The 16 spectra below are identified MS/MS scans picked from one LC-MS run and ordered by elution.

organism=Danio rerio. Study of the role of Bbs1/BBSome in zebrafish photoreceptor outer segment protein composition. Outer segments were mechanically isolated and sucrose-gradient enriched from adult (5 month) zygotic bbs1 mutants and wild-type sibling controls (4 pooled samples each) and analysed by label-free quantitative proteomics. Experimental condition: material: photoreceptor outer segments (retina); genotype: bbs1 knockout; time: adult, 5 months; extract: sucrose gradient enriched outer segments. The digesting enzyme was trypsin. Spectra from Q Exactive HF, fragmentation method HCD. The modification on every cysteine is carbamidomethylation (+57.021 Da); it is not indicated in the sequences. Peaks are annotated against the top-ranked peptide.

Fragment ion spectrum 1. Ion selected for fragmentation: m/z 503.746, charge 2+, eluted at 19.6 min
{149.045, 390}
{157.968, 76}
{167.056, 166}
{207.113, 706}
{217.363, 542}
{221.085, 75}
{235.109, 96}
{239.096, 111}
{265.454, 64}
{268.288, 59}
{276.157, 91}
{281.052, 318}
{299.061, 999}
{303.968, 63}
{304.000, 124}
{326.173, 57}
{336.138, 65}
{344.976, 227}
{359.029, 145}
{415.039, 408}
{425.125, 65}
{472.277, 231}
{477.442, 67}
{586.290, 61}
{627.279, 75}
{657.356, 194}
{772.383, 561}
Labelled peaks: 276.157 y2 +EK, 472.277 y4 +PV, 657.356 y6 +GQ, 772.383 y7 +D, 235.109 b2 +AY, 207.113 a2, 326.173 internal-PVE
Best hit: AYDGQPVEK
Confidence in the match: very strong
Modified residues: none; Cleavages seen: 4 of 8; Measured neutral mass: 1005.477 Da

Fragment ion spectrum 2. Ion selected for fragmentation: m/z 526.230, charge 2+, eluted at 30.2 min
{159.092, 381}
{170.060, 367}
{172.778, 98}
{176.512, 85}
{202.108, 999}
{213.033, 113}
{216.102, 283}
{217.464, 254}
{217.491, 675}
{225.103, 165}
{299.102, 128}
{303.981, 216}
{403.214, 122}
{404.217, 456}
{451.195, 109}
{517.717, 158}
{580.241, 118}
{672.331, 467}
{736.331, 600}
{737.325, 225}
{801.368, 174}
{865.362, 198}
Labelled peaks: 451.195 y3 +M[+15.9949]ER, 580.241 y4 +E, 736.331 y6 +GV, 865.362 y7 +E, 672.331 y6-CH4SO, 517.717 p-NH3(2+), 159.092 imm. W
Best hit: WEGVEM[+15.9949]ER
Confidence in the match: very strong
Modified residues: oxidation on M6; Cleavages seen: 4 of 7; Measured neutral mass: 1050.445 Da

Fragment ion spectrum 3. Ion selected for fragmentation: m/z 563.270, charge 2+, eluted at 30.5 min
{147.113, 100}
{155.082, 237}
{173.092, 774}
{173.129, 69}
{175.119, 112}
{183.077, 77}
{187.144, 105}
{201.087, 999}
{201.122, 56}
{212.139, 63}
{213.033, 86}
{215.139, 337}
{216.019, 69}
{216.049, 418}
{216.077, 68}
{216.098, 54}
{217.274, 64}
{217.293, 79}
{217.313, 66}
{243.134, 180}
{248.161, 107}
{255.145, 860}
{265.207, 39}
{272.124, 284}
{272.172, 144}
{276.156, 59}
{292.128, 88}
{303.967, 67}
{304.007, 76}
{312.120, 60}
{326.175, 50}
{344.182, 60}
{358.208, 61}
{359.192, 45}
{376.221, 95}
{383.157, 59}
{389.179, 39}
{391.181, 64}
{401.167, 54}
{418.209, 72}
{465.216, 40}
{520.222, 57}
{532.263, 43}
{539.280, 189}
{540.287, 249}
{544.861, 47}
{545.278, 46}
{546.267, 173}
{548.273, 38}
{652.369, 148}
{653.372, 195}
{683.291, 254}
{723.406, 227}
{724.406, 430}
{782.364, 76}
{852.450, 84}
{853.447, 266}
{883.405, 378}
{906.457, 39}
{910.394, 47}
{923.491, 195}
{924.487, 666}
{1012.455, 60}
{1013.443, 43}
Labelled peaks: 147.113 y1 +K, 276.156 y2 +E, 391.181 y3 +D, 520.222 y4 +E, 683.291 y5 +Y, 782.364 y6 +V, 883.405 y7 +T, 1012.455 y8 +E, 243.134 b2 +LE, 344.182 b3 +T, 326.175 b3-H2O, 215.139 a2
Best hit: LETVYEDEK
Confidence in the match: very strong
Modified residues: none; Cleavages seen: 8 of 8; Measured neutral mass: 1124.525 Da
Probable co-eluting peptide: AEAEALYQTK/2 at m/z 562.29, with 201.087 b2, 248.161 y2, 272.124 b3, 376.221 y3, 401.167 b4, 539.280 y4, 652.369 y5, 723.406 y6, 852.450 y7, 923.491 y8

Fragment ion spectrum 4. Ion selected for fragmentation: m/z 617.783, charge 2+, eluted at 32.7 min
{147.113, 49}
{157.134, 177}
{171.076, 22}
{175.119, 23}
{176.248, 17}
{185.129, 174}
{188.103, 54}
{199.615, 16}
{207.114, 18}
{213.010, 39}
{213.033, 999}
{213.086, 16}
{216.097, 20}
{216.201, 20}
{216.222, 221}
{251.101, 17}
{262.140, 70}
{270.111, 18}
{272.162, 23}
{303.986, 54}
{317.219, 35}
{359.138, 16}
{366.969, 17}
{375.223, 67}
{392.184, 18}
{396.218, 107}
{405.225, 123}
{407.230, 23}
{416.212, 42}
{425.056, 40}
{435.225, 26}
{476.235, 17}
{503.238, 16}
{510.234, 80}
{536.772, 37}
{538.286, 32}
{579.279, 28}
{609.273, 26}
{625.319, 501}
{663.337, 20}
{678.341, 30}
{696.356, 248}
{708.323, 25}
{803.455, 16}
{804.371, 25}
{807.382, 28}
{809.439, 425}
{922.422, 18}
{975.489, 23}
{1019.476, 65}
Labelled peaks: 147.113 y1 +K, 262.140 y2 +D, 416.212 y4 +PG, 579.279 y5 +Y, 708.323 y6 +E, 807.382 y7 +V, 922.422 y8 +D, 1019.476 y9 +P, 510.234 y9(2+), 216.097 b2 +NT, 188.103 a2, 609.273 p-NH3(2+)
Best hit: NTPDVEYPGDK
Confidence in the match: strong
Modified residues: none; Cleavages seen: 8 of 10; Measured neutral mass: 1233.551 Da

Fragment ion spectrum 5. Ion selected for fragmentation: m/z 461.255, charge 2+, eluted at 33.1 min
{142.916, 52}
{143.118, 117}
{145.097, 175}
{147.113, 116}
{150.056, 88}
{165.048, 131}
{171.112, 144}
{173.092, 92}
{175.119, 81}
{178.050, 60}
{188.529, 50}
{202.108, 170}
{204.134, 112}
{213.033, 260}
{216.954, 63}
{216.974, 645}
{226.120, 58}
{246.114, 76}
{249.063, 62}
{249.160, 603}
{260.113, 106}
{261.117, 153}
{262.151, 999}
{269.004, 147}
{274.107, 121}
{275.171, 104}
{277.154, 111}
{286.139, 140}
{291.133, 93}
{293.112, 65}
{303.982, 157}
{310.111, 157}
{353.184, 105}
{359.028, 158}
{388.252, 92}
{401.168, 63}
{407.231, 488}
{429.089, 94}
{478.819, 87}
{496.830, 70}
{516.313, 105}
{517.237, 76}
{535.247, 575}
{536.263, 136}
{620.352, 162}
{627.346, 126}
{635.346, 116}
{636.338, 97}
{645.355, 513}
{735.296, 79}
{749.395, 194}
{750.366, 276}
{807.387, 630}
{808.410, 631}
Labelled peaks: 147.113 y1 +K, 204.134 y2 +G, 275.171 y3 +A, 388.252 y4 +L, 516.313 y5 +Q, 645.355 y6 +E, 808.410 y7 +Y, 277.154 b2 +LY, 627.346 y6-H2O, 249.160 a2
Best hit: LYEQLAGK
Confidence in the match: very strong
Modified residues: none; Cleavages seen: 7 of 7; Measured neutral mass: 920.495 Da

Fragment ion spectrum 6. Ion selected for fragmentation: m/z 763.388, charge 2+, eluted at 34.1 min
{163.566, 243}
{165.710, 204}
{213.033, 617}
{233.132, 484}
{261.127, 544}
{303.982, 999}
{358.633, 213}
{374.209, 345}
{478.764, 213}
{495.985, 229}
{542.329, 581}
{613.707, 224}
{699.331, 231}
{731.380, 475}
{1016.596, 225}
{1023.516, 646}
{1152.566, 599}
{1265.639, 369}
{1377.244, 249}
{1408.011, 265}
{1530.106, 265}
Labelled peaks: 542.329 y5, 1023.516 y9, 1152.566 y10 +E, 1265.639 y11 +L, 261.127 b2 +M[+15.9949]L, 374.209 b3 +L, 233.132 a2
Best hit: M[+15.9949]LLESEQHPGQLK
Confidence in the match: strong
Modified residues: oxidation on M1; Cleavages seen: 4 of 12; Measured neutral mass: 1524.761 Da

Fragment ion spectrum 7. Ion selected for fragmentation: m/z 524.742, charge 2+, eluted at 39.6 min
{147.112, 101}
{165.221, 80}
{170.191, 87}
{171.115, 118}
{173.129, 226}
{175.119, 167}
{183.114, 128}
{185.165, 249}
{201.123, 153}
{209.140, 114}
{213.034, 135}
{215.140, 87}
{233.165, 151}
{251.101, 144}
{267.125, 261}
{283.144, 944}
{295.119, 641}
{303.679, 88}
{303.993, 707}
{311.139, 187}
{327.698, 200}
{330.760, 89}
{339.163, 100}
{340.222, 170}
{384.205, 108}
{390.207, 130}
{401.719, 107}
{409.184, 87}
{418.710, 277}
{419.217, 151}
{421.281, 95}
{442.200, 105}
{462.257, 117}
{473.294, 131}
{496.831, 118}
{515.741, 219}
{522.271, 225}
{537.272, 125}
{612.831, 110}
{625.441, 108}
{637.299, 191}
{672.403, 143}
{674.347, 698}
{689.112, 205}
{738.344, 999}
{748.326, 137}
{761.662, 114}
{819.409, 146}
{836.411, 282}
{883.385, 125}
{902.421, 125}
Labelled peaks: 175.119 y1 +R, 409.184 y3 +M[+15.9949]S, 522.271 y4 +L, 637.299 y5 +D, 738.344 y6 +T, 311.139 b2 +FY, 674.347 y6-CH4SO, 442.200 y7-H2O(2+), 283.144 a2, 515.741 p-H2O(2+)
Best hit: FYTDLM[+15.9949]SR
Confidence in the match: very strong
Modified residues: oxidation on M6; Cleavages seen: 5 of 7; Measured neutral mass: 1047.469 Da

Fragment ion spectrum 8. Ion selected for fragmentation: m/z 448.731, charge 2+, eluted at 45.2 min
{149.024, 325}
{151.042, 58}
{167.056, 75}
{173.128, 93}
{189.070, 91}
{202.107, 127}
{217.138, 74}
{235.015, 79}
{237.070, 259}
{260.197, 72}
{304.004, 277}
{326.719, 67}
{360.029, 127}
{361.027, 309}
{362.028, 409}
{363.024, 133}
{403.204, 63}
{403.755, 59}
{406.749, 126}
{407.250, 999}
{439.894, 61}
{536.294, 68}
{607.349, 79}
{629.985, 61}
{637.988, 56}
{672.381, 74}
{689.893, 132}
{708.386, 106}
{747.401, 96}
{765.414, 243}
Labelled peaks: 260.197 y2 +IK, 607.349 y5 +AEF, 708.386 y6 +T, 765.414 y7 +G, 189.070 b2 +MG, 747.401 y7-H2O
Best hit: MGTAEFIK
Confidence in the match: strong
Modified residues: none; Cleavages seen: 4 of 7; Measured neutral mass: 895.447 Da

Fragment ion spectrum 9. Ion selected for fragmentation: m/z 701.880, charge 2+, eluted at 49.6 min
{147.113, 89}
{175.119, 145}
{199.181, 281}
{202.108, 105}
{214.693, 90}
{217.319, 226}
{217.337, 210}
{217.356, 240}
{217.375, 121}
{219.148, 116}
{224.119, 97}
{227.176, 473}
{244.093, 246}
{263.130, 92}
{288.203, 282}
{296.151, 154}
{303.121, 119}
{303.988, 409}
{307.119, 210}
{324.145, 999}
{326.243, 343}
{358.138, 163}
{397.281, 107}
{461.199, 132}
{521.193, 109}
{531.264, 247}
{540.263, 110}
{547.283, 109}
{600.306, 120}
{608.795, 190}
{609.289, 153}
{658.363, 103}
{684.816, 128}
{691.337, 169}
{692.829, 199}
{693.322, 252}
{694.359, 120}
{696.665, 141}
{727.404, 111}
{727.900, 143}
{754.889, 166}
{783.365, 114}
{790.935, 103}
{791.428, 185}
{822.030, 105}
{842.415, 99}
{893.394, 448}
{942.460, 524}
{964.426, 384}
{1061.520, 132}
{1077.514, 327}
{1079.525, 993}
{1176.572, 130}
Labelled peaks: 175.119 y1 +R, 547.283 y5, 691.337 y7 +GS, 893.394 y9 +SD, 964.426 y10 +A, 1077.514 y11 +L, 1176.572 y12 +V, 227.176 b2 +LI, 326.243 b3 +V, 199.181 a2, 397.281 internal-IVLA
Best hit: LIVLASDGSSTPSR
Confidence in the match: very strong
Modified residues: none; Cleavages seen: 7 of 13; Measured neutral mass: 1401.745 Da

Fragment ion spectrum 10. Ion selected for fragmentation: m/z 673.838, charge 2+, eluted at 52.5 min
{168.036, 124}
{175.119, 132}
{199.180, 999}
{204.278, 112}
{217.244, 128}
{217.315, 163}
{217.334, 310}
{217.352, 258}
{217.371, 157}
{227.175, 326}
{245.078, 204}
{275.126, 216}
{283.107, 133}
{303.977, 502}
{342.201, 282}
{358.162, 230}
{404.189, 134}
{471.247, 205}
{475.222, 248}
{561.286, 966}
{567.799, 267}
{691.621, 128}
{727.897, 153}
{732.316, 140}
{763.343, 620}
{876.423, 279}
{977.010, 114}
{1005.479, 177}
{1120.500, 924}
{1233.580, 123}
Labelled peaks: 561.286 y5, 763.343 y7 +SD, 876.423 y8 +L, 1005.479 y9 +E, 1120.500 y10 +D, 1233.580 y11 +L, 227.175 b2 +LL, 342.201 b3 +D, 471.247 b4 +E, 199.180 a2, 245.078 internal-DE, 358.162 internal-LDE
Best hit: LLDELSDPETSK
Confidence in the match: very strong
Modified residues: none; Cleavages seen: 6 of 11; Measured neutral mass: 1345.661 Da

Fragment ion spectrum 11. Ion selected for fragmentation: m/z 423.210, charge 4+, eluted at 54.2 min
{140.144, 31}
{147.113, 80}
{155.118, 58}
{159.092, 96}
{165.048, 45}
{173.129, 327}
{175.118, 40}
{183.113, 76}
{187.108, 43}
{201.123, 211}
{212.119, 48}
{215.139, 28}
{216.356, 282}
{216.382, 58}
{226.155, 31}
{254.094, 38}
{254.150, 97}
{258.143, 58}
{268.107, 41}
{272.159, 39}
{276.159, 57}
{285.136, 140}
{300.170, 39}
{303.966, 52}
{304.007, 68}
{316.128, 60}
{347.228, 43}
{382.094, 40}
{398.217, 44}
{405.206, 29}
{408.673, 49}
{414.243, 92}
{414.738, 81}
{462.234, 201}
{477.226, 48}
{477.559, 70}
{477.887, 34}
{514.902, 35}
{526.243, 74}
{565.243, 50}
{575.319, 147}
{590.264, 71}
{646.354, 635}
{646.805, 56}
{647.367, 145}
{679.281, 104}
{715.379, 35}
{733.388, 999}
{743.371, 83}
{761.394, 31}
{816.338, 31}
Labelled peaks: 175.118 y1 +R, 405.206 y3 +ET, 565.243 y4 +C, 679.281 y5 +N, 816.338 y6 +H, 408.673 y6(2+), 590.264 y9(2+) +SYL, 646.805 y10(2+) +L, 477.226 y11(3+) +H, 526.243 y12(3+) +F, 398.217 b3 +IFH, 761.394 b6 +LSY, 477.559 y11(3+) isotope
Best hit: IFHLSYLHNCETR
Confidence in the match: strong
Modified residues: only the fixed ones; Cleavages seen: 10 of 12; Measured neutral mass: 1688.811 Da

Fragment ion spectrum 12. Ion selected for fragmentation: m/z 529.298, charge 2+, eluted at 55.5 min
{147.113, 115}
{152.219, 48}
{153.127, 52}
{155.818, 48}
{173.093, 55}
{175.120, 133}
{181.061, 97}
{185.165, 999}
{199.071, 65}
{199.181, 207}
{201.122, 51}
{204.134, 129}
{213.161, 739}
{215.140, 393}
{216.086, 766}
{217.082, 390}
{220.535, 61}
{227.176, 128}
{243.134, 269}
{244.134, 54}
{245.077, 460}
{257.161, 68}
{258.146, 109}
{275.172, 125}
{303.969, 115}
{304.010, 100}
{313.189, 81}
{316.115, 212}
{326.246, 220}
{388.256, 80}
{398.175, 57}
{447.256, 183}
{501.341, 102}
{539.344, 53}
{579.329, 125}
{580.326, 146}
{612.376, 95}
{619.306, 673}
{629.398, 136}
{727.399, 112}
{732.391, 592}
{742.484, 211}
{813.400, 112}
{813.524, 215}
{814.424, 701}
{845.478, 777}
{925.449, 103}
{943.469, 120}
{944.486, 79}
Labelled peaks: 147.113 y1 +K, 275.172 y2 +Q, 388.256 y3 +I, 501.341 y4 +L, 629.398 y5 +Q, 742.484 y6 +L, 813.524 y7 +A, 245.077 b2 +DE, 316.115 b3 +A, 257.161 y2-H2O, 258.146 y2-NH3, 612.376 y5-NH3, 217.082 a2, 313.189 internal-ALQ
Best hit: DEALQLIQK
Confidence in the match: very strong
Modified residues: none; Cleavages seen: 7 of 8; Measured neutral mass: 1056.581 Da

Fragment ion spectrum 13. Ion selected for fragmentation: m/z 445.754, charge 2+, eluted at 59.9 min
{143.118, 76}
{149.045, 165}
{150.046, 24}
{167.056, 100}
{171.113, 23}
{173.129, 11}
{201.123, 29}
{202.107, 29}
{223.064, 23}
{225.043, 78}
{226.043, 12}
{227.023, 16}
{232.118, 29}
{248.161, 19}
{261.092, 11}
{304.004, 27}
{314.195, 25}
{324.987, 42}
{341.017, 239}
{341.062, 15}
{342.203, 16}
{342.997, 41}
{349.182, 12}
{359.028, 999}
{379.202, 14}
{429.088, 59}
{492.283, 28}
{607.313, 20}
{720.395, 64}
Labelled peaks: 248.161 y2 +TK, 379.202 y3 +M, 492.283 y4 +I, 607.313 y5 +D, 720.395 y6 +L, 171.113 b2 +AV, 143.118 a2
Best hit: AVLDIMTK
Confidence in the match: strong
Modified residues: none; Cleavages seen: 5 of 7; Measured neutral mass: 889.493 Da

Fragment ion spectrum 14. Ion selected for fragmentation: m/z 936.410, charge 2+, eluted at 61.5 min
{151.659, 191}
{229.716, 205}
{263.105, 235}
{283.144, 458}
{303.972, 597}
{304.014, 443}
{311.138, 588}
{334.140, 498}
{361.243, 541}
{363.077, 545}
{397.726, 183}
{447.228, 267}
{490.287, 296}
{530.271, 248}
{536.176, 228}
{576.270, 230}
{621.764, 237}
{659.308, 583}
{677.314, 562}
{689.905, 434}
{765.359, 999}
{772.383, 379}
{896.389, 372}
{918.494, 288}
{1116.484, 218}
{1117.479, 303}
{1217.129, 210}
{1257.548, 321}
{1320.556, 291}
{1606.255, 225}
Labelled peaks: 765.359 y7, 896.389 y8 +M, 1116.484 y10 +GY, 1320.556 y12 +GM[+15.9949], 311.138 b2 +YF, 283.144 a2
Best hit: YFIQGM[+15.9949]GYMPSASM[+15.9949]TR
Confidence in the match: strong
Modified residues: oxidation on M6 and oxidation on M14; Cleavages seen: 5 of 15; Measured neutral mass: 1870.805 Da

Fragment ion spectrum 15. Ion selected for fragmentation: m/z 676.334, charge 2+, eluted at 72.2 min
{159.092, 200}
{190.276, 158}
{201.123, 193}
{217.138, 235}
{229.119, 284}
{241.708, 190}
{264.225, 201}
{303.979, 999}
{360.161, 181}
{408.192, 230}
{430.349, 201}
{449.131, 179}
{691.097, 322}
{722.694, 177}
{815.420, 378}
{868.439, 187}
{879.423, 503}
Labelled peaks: 408.192 y4, 879.423 y8, 229.119 b2 +LD, 360.161 b3 +M, 815.420 b7, 201.123 a2
Best hit: LDMLTQLEGGM[+15.9949]K
Confidence in the match: strong
Modified residues: oxidation on M11; Cleavages seen: 5 of 11; Measured neutral mass: 1350.653 Da

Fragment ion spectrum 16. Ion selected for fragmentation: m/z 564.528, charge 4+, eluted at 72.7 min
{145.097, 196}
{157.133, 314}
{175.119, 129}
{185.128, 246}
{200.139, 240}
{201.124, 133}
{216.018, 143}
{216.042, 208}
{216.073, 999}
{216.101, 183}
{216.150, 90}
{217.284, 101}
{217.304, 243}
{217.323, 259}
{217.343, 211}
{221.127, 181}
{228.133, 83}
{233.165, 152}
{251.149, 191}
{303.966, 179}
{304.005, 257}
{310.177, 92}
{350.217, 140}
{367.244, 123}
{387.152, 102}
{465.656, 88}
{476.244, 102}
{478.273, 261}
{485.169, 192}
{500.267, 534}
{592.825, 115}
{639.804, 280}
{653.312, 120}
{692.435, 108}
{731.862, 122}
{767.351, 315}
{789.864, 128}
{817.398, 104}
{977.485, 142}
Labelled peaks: 310.177 y2 +YK, 653.312 y5 +DDL, 767.351 y6 +N, 977.485 y8 +PL, 789.864 y12(2+), 251.149 b2 +HL, 350.217 b3 +V, 478.273 b4 +Q, 639.804 b10(2+)
Best hit: HLVQAQYWHDPLNDDLYK
Confidence in the match: strong
Modified residues: none; Cleavages seen: 8 of 17; Measured neutral mass: 2254.083 Da